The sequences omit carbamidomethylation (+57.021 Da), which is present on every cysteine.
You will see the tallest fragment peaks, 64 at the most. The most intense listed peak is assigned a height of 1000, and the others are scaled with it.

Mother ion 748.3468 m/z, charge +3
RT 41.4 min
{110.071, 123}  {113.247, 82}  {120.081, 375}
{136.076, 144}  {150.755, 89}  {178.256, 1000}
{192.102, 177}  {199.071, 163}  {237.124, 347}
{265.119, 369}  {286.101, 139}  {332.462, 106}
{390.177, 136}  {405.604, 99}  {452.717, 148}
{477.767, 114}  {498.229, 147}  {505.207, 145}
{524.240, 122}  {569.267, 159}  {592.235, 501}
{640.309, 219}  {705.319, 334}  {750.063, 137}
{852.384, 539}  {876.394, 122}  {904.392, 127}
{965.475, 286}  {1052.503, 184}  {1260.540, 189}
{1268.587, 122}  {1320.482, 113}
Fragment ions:
m/z 390.177: y_3
m/z 505.207: y_4
m/z 592.235: y_5
m/z 852.384: y_7
m/z 965.475: y_8
m/z 1052.503: y_9
m/z 1268.587: y_11
m/z 265.119: b_2
m/z 705.319: b_7
m/z 1260.540: b_14-H2O
m/z 237.124: a_2
m/z 498.229: internal PSGQAG
m/z 110.071: imm. H
m/z 120.081: imm. F
m/z 136.076: imm. Y
Best match: YTPSGQAGAAASESLFISN[+0.9840]HAY (fairly confident)
Monoisotopic mass: 2242.0178 Da; Precursor mass error: +0.3 ppm; Explained intensity: 56%; Bonds covered: 9 of 21; Protein's organism: Oryctolagus cuniculus; Precursor neutral mass: 2242.019 Da; Stretches of unproven order: Y1-T2, P3-A7, G8-A11, S12-E13, F16-I17, H20-Y22

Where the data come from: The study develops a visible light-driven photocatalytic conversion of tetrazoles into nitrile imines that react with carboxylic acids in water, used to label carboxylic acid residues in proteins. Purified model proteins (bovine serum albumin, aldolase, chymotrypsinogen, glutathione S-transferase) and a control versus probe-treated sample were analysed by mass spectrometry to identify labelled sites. The sample: material: aldolase protein. Proteolytic enzyme: trypsin. Peptide fragmentation: HCD.